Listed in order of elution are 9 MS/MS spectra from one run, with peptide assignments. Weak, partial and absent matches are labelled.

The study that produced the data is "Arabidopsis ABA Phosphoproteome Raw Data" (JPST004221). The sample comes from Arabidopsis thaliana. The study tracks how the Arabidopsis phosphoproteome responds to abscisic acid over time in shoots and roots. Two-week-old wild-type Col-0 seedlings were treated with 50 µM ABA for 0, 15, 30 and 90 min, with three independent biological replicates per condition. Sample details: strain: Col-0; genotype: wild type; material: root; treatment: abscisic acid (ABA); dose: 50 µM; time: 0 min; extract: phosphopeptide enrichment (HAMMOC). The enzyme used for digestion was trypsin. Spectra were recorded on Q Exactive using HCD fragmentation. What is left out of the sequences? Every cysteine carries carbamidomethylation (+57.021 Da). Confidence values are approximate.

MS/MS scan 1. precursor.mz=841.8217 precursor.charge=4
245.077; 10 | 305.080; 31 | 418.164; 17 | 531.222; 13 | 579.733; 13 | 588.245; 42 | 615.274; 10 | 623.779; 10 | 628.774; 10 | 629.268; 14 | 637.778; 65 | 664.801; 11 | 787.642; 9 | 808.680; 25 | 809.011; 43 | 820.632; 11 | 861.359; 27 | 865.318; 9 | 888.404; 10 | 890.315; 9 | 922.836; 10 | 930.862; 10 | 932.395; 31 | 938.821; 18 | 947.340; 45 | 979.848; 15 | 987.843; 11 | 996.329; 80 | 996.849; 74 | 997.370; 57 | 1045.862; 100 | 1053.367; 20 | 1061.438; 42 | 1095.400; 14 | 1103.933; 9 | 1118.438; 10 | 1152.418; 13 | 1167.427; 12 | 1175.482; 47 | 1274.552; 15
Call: KTGEDTNDAENVVDEDEDGDDDGS[Phospho]DEENKK
Reliability: strong
Modified residues: phosphorylation on S24
Mass error: +1.0 ppm
Bonds covered: 7 of 29
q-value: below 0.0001
Stretches of unproven order: K1-D8, E15-K30
Fragment matches:
245.077 int(ED)
531.222 b10 2+
579.733 b11-NH3 2+
588.245 b11 2+
628.774 b12-H2O 2+
629.268 b12-NH3 2+
637.778 b12 2+
861.359 b8
888.404 y8-H3PO4
932.395 b9
938.821 y16 2+
947.340 y17-H3PO4 2+
996.329 y17 2+
1045.862 y18 2+
1061.438 b10
1095.400 y19 2+
1152.418 y20 2+
1175.482 b11
1274.552 b12

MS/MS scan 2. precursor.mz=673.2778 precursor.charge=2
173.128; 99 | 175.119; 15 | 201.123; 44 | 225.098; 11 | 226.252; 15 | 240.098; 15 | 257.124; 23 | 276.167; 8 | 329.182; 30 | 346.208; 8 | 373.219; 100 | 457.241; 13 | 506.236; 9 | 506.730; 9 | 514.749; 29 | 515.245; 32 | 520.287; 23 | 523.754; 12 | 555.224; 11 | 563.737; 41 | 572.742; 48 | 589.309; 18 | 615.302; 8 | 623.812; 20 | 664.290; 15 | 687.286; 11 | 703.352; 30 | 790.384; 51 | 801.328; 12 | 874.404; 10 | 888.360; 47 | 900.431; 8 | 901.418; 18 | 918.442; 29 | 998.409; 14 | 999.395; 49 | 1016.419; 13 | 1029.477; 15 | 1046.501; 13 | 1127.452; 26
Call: SHS[Phospho]FSLSDTER
Reliability: weak
Competing matches: S[Phospho]HSFSLSDTER [very weak]; SHSFS[Phospho]LSDTER [very weak]
Positional isomers that this scan does not fully resolve.
Fragment matches for the leading candidate:
175.119 y1
225.098 b2

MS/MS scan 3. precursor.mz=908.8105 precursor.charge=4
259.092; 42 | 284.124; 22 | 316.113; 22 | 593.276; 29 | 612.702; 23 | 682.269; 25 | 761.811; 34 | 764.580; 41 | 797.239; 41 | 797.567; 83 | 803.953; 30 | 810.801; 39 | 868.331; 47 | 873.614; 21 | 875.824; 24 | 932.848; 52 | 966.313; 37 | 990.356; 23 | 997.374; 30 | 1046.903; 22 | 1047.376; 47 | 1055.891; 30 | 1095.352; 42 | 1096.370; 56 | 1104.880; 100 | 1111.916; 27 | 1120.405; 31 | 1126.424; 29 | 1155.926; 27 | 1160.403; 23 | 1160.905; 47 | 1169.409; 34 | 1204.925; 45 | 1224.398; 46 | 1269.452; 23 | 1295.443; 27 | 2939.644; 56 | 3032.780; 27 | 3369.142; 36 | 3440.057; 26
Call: DAPAES[Phospho]DAEEEAEDDDNEGDDSDNES[Phospho]KSEETK
Reliability: weak
Competing matches: DAPAES[Phospho]DAEEEAEDDDNEGDDS[Phospho]DNESKSEETK [weak]
Positional isomers that this scan does not fully resolve.
Fragment matches for the leading candidate:
259.092 int(EE)
284.124 b3
316.113 int(DAE)
593.276 y5
761.811 y14-H3PO4 2+
810.801 y14 2+
868.331 b9-H3PO4
966.313 b9
997.374 b10-H3PO4
1047.376 y18 2+
1055.891 y19-H3PO4 2+
1095.352 b10
1096.370 y19-NH3 2+
1104.880 y19 2+
1120.405 y20-H3PO4 2+
1126.424 b11-H3PO4
1155.926 y21-H3PO4 2+
1160.403 y20-H2O 2+
1160.905 y20-NH3 2+
1169.409 y20 2+
1204.925 y21 2+
1224.398 b11
1269.452 y22 2+
1295.443 b12

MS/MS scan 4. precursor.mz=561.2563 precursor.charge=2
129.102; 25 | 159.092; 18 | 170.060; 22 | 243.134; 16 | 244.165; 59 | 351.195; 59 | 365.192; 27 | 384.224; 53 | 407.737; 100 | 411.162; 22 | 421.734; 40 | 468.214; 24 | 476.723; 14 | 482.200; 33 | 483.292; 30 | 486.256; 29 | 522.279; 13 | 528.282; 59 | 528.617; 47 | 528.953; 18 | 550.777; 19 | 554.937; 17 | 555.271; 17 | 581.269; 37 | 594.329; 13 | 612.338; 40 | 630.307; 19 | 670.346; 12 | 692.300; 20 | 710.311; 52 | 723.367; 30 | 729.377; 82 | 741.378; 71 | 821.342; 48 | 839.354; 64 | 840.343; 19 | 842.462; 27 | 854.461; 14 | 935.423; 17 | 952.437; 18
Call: WPAEVQS[Phospho]PK
Reliability: strong
Modified residues: phosphorylation on S7
Mass error: +2.3 ppm
Bonds covered: 3 of 8
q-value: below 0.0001
Stretches of unproven order: P2-Q6, P8-K9
Fragment matches:
129.102 y1-H2O
159.092 imm W
244.165 y2
411.162 y3
468.214 y8 2+
821.342 y7-NH3
935.423 y8

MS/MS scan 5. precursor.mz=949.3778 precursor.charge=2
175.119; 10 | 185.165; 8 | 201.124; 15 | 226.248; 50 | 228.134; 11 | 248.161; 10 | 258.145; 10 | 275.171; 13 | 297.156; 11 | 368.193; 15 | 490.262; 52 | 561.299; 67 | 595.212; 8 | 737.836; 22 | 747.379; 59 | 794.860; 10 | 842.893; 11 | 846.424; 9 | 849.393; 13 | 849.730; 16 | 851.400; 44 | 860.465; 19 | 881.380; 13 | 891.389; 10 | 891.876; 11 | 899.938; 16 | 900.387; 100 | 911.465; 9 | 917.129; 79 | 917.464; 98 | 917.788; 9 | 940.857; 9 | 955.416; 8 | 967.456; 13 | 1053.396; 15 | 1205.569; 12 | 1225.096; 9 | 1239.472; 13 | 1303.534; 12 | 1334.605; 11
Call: INS[Phospho]AES[Phospho]M[Oxidation]ELWASQQK
Reliability: very strong
Modified residues: phosphorylation on S3, phosphorylation on S6 and oxidation on M7
Mass error: +2.3 ppm
Bonds covered: 7 of 14
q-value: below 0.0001
Stretches of unproven order: I1-N2, S3-E5, S6-E8, S12-Q13, Q14-K15
Fragment matches:
228.134 b2
258.145 y2-NH3
275.171 y2
297.156 b3-H3PO4
368.193 b4-H3PO4
490.262 y4
561.299 y5
595.212 b5
747.379 y6
860.465 y7
900.387 prec-H3PO4 2+
940.857 prec-NH3 2+
1053.396 b9-H3PO4
1205.569 y10-H3PO4
1239.472 b10-H3PO4
1303.534 y10
1334.605 y11-H3PO4

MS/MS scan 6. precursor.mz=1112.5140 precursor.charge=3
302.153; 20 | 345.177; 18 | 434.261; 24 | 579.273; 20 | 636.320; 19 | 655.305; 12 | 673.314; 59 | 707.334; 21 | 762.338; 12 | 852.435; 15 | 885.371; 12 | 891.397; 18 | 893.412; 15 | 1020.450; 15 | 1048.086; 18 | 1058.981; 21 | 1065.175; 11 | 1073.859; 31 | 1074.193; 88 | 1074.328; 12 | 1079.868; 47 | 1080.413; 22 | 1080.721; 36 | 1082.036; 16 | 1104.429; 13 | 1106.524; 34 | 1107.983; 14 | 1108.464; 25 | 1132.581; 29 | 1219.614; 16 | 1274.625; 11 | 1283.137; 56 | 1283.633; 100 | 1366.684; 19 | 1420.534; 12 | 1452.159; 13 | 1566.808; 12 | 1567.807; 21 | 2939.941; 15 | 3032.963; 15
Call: KTDGSTT[Phospho]PAYAHGQHHSIFSPATGAVSDSSLK
Reliability: weak
Competing matches: KTDGS[Phospho]TTPAYAHGQHHSIFSPATGAVSDSSLK [very weak]; KTDGST[Phospho]TPAYAHGQHHSIFSPATGAVSDSSLK [very weak]
Positional isomers that this scan does not fully resolve.
Fragment matches for the leading candidate:
345.177 b3
434.261 y4
636.320 y6
673.314 b7-H3PO4
852.435 y17 2+
885.371 b16 2+
1058.981 b19 2+
1079.868 prec-H3PO4 3+
1082.036 y21 2+
1106.524 prec-H2O 3+
1132.581 y12
1219.614 y13
1274.625 y25-NH3 2+
1283.137 y25 2+
1283.633 y25 2+ iso1
1366.684 y14
1566.808 y16
1567.807 y16 iso1

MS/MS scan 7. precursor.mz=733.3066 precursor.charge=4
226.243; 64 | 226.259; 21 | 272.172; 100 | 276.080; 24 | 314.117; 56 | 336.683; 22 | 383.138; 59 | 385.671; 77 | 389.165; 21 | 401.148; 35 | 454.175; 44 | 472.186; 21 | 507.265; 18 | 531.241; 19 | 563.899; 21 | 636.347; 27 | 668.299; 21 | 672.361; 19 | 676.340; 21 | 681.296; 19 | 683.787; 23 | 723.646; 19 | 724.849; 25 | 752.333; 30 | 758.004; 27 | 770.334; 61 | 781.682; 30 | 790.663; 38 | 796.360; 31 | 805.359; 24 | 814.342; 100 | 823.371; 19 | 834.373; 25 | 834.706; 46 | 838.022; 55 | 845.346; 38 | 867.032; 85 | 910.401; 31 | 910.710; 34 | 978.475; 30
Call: EAMSAASDGNHVAPPELMGQS[Phospho]PPHS[Phospho]PR
Reliability: strong
Modified residues: phosphorylation on S21 and phosphorylation on S25
Mass error: +1.6 ppm
Bonds covered: 8 of 26
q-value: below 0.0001
Stretches of unproven order: E1-A2, S7-A13, P14-S21, P22-S25, P26-R27
Fragment matches:
272.172 y2
314.117 b3-H2O
336.683 y6-H3PO4 2+
385.671 y6 2+
401.148 b4-H2O
472.186 b5-H2O
563.899 y14 3+
672.361 y6-H3PO4
770.334 y6
790.663 y21 3+
796.360 y14-H3PO4 2+
814.342 y22 3+
838.022 y23 3+
845.346 y14 2+
867.032 y24 3+
910.710 y25 3+

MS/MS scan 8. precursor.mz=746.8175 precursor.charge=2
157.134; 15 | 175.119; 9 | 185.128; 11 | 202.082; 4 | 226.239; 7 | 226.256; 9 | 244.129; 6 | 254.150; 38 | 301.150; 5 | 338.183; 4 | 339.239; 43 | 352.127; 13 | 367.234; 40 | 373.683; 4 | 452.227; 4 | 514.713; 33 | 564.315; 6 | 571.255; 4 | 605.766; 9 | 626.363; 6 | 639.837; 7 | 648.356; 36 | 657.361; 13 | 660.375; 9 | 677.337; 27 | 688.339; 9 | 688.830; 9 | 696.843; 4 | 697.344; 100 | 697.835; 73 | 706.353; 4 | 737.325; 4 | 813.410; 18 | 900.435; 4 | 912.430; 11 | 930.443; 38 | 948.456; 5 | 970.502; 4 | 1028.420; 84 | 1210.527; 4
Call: AIS[Phospho]LPSS[Phospho]PQNYR
Reliability: strong
Competing matches: AIS[Phospho]LPS[Phospho]SPQNYR [very weak]
Positional isomers that this scan does not fully resolve.
Modified residues: phosphorylation on S3 and phosphorylation on S7
Mass error: +3.0 ppm
Bonds covered: 7 of 11
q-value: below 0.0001
Stretches of unproven order: A1-I2, P5-S7, P8-Q9
Fragment matches for the leading candidate:
157.134 a2
175.119 y1
185.128 b2
254.150 b3-H3PO4
338.183 y2
352.127 b3
367.234 b4-H3PO4
373.683 y6-H3PO4 2+
452.227 y3
514.713 y8 2+
571.255 y9 2+
605.766 y10-H3PO4 2+
677.337 y5
930.443 y8-H3PO4
1028.420 y8
1210.527 y10-H3PO4

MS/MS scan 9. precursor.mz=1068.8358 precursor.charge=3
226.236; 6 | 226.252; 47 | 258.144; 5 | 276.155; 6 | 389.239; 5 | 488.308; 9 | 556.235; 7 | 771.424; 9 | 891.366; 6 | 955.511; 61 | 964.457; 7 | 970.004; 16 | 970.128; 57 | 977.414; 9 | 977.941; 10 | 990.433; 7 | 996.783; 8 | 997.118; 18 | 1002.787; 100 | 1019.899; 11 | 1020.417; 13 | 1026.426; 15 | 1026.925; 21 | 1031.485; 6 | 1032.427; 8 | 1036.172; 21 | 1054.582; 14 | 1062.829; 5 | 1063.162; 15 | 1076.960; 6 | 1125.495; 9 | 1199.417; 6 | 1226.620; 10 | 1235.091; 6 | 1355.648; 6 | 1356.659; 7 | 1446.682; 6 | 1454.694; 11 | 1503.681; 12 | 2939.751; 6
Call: VVPTNQDS[Phospho]DTEPKKETEGDVPSPADVIEK
Reliability: weak
Competing matches: VVPT[Phospho]NQDSDTEPKKETEGDVPSPADVIEK [very weak]; VVPTNQDSDT[Phospho]EPKKETEGDVPSPADVIEK [very weak]
Positional isomers that this scan does not fully resolve.
Fragment matches for the leading candidate:
258.144 y2-H2O
276.155 y2
389.239 y3
488.308 y4
556.235 int(PTNQD)
771.424 y7
955.511 y9
970.004 y18 2+
1002.787 y27 3+
1036.172 prec-H3PO4 3+
1054.582 y10
1062.829 prec-H2O 3+
1063.162 prec-NH3 3+
1125.495 b20 2+
1226.620 y12
1454.694 y27-H3PO4 2+
1503.681 y27 2+